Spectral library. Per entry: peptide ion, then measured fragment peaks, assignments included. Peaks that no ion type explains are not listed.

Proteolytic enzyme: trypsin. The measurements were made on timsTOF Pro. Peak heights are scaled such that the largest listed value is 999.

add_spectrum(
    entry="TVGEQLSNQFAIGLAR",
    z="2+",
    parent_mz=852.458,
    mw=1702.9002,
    productMz=[246.156, 387.189, 416.262, 515.242, 529.346, 600.339, 600.384, 610.315, 628.326, 659.375, 697.347, 747.460, 875.510, 957.467, 1076.581, 1189.662, 1288.648, 1503.794, 1703.907],
    int=[15, 10, 97, 29, 44, 18, 49, 34, 31, 18, 16, 34, 35, 10, 49, 11, 15, 121, 999],
    label=["y2+", "b4+", "y4+", "b5+", "y5+", "a6+", "y6+", "b6-H2O+", "b6+", "y12++", "b7-H2O+", "y7+", "y8+", "b9+", "y10+", "y11+", "b12+", "y14+", "prec+"]
)
Probability: 0.99